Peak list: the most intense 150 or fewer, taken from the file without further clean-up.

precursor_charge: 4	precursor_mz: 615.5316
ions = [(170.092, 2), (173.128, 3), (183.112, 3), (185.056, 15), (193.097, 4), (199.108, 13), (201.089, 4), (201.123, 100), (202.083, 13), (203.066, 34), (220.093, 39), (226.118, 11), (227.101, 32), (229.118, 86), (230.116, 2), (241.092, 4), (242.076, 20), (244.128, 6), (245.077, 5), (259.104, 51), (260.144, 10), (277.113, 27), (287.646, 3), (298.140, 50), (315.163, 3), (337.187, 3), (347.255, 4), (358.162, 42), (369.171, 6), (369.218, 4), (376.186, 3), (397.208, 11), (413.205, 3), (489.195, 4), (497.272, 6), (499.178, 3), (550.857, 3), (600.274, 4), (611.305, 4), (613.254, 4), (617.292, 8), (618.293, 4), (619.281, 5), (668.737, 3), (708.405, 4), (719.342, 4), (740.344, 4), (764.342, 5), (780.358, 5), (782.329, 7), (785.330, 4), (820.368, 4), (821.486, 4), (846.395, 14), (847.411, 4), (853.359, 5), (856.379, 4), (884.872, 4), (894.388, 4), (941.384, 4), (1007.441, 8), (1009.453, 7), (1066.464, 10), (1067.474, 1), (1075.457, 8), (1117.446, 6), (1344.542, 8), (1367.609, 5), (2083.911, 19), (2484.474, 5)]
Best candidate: VEEMKTQYGYDENKAPEAVGSN, 90%
Modifications: none | Monoisotopic mass: 2458.0958 Da | Precursor error: +0.6 ppm | Explained intensity: 75% | Bonds covered: 10 of 21 | Organism: Sordaria macrospora | Measured neutral mass: 2458.097 Da | Stretches of unproven order: V1-E2, T6-Q7, Y10-A18, S21-N22
Fragment annotation:
201.123	a2
229.118	b2
259.104	y3-H2O
298.140	internal-APE
358.162	b3
220.093	y2
203.066	y2-NH3
227.101	internal-PE
277.113	y3
2083.911	b18
846.395	b7
199.108	internal-PE-CO
202.083	y2-H2O
226.118	internal-VGS-H2O
397.208	internal-PEAV
1066.464	b9
260.144	internal-MK
617.292	b5
1009.453	b8
244.128	internal-VGS
245.077	internal-DE
820.368	precursor(3+)
489.195	b4
618.293	b5 isotope
600.274	b5-NH3
785.330	b13-H2O(2+)
499.178	internal-YGYD
376.186	y4
315.163	internal-AVGS
1067.474	b9 isotope

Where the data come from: Species: Sordaria macrospora. The digest was prepared with trypsin.